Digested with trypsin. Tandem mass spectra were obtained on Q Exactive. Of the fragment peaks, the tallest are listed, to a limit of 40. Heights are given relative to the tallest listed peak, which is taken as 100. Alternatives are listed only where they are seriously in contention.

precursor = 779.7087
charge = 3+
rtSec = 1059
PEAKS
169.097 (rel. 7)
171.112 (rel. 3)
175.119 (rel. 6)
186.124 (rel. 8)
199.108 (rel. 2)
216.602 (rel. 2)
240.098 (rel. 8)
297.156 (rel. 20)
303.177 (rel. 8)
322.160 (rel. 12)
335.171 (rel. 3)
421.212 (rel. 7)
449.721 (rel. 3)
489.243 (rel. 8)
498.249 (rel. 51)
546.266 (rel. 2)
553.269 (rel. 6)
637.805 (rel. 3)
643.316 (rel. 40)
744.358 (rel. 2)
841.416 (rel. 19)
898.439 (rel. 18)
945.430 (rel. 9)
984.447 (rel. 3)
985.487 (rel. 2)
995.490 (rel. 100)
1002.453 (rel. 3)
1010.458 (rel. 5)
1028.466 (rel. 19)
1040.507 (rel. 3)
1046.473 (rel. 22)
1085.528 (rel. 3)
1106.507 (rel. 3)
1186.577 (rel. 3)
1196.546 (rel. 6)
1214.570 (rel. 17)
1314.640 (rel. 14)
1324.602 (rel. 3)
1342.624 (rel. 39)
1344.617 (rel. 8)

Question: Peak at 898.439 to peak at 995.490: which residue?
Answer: The two peaks differ by 97.051; this matches proline (P), residue mass 97.053.

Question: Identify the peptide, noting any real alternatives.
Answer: {"EQTATREETPAQPGPTPGGEQR": "confident"}

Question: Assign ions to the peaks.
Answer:
PA internal: 169.097
TP-CO internal: 171.112
y1+: 175.119
TP internal: 199.108
b2-H2O+: 240.098
PAQ internal: 297.156
y2+: 303.177
y6++: 322.160
b6-H2O++: 335.171
y8++: 421.212
y9++: 449.721
y4+: 489.243
y10++: 498.249
y5+: 546.266
y11-H2O++: 553.269
y13-NH3++: 637.805
y6+: 643.316
y7+: 744.358
y8+: 841.416
y9+: 898.439
b8+: 945.430
y10+: 995.490
b9-H2O+: 1028.466
y20++: 1040.507
b9+: 1046.473
a11+: 1186.577
b11-H2O+: 1196.546
b11+: 1214.570
b12-H2O+: 1324.602
b12+: 1342.624

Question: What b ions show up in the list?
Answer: b8, b9, b11 and b12.

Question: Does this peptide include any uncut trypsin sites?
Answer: 1, located after R6.